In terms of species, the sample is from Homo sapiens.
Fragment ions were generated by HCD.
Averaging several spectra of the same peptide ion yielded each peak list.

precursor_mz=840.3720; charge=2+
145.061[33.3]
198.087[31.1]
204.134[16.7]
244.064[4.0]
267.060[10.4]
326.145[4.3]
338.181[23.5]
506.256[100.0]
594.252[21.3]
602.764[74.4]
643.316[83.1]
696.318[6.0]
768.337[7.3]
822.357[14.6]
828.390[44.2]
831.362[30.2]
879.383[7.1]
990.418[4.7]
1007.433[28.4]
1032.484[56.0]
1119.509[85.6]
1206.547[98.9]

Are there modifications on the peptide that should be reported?
No, there is none to report.

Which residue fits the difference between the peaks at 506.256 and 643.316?
Observed difference: 137.060. Matching residue: histidine (H). Residue mass: 137.059.

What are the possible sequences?
GSGSGQSSGFGQHGSGTGK (0.99)

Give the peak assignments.
y2 at 204.13 | y6 at 506.26 | y7 at 643.32 | y9 at 828.39 | y11 at 1032.48 | y12 at 1119.51 | y13 at 1206.55 | y15++ at 696.32 | y17++ at 768.34 | b2 at 145.06 | precursor-H2O++ at 831.36

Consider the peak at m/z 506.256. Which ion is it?
At m/z 506.256 the ion is y6, which denotes the last 6 residues (GSGTGK), charge 1+.